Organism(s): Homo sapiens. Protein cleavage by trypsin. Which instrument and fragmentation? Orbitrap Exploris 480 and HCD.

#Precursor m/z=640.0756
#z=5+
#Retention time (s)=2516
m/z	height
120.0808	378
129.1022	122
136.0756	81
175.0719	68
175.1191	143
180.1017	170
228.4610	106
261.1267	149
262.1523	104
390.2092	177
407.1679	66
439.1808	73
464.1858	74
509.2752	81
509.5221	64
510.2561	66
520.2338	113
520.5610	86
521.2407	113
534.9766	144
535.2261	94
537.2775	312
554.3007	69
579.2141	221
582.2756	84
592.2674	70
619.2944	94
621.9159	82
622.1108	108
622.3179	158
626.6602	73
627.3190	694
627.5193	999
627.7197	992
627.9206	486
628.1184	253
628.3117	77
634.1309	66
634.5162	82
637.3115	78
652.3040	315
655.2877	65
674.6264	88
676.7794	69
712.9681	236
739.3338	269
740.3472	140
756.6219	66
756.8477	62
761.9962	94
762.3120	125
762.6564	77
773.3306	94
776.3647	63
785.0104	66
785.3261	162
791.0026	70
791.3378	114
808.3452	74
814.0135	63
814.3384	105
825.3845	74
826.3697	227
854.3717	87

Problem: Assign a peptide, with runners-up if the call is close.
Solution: DGPHGDYRGGEGPGHDFRGGDFSSSDFQSR 0.99

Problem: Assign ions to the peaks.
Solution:
ion	m/z
immonium F	120.0808
immonium Y	136.0756
y1	175.1191
y2	262.1523
y3	390.2092
b4	407.1679
b5	464.1858
y4	537.2775
b6	579.2141
y5	652.3040
b20+++	674.6264
b14++	676.7794
b21+++	712.9681
y6	739.3338
b22+++	761.9962
b23+++	791.0026
b23+++ isotope	791.3378
y7	826.3697
y15++	854.3717